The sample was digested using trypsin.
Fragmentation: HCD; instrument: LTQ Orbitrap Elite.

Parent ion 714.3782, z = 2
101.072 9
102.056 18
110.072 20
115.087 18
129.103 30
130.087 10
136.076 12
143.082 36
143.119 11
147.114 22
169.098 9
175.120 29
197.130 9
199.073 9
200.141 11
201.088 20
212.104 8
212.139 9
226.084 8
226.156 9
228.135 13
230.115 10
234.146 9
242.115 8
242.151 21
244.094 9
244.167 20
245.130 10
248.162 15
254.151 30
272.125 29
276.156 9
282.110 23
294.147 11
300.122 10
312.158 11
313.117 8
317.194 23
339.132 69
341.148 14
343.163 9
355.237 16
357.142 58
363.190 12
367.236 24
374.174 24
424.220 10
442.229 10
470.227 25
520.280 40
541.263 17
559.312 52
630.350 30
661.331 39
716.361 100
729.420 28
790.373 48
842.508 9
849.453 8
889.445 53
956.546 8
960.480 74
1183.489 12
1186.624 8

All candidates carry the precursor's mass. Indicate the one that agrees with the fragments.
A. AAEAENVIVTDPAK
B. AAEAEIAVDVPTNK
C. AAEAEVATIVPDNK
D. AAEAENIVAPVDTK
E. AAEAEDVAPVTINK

Chosen: D (AAEAENIVAPVDTK). Matched b and y ions by option: 7 for A, 5 for B, 5 for C, 11 for D and 5 for E.

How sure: near certain
Fragment matches:
102.056 E immonium
115.087 a2
129.103 y1-H2O
130.087 y1-NH3
143.082 b2
147.114 y1
248.162 y2
272.125 b3
312.158 int. PVD
343.163 b4
363.190 y3
367.236 int. VAPV
559.312 y5
630.350 y6
729.420 y7
842.508 y8
956.546 y9